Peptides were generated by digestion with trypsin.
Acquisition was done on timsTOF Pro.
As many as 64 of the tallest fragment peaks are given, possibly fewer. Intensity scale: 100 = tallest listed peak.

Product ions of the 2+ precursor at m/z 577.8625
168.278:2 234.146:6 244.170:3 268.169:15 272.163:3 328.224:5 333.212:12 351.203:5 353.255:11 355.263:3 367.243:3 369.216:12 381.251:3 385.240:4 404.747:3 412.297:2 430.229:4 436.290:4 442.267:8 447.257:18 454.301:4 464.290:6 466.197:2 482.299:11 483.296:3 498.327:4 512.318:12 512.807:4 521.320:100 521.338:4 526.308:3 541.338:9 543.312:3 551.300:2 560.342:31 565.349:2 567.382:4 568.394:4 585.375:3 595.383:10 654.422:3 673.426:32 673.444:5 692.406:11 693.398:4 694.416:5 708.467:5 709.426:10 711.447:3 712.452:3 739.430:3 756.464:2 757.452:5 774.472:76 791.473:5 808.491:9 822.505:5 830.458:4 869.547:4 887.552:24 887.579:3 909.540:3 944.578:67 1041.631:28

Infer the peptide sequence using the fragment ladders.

The neutral mass is 1153.710 Da for the 2+ precursor at m/z 577.8625.

Take water plus a proton (19.018) as the start and read the y series from the C-terminus:
y2 234.146: +215.128 = a gap consistent with K + S
y3 333.212: +99.066 = V
y4 447.257: +114.045 = N
y5 560.342: +113.085 = L/I
y6 673.426: +113.084 = L/I
y7 774.472: +101.046 = T
y8 887.552: +113.080 = L/I
y9 944.578: +57.026 = G
y10 1041.631: +97.053 = P
Interval from the last y ion to the full peptide (MH+): 113.09 = L/I

Reading the b ions from the N-terminus, with a proton (1.007) as the start:
b 268.169: +267.162 = a gap of unknown composition
b 381.251: +113.082 = L/I
b 482.299: +101.048 = T
b 595.383: +113.084 = L/I
b 708.467: +113.084 = L/I
b 822.505: +114.038 = N
The gap from the last b ion to the whole peptide (MH+, less water) is 314.20, which corresponds to a gap of unknown composition

Reading, N- to C-terminus: LPGLTLLNV<215.128> (unresolved stretches are given as masses). L stands for leucine or isoleucine, which have the same mass.

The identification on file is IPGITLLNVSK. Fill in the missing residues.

The gap of 215.128 is SK, calculated 215.127.
Peptide mass: 1153.707 Da (calculated).

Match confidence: 0.99
Fragment annotation:
y2	234.146
b3	268.169
y5-NH3++	272.163
internal ITL	328.224
y3	333.212
a4	353.255
internal PGIT	369.216
b4	381.251
y4-NH3	430.229
internal TLLN	442.267
y4	447.257
a5	454.301
b5-H2O	464.290
b5	482.299
y10-H2O++	512.318
y10-NH3++	512.807
y10++	521.320
y5-NH3	543.312
y5	560.342
b6	595.383
y6	673.426
b7	708.467
y7-H2O	756.464
y7-NH3	757.452
y7	774.472
b8	822.505
y8-H2O	869.547
y8	887.552
y9	944.578
y10	1041.631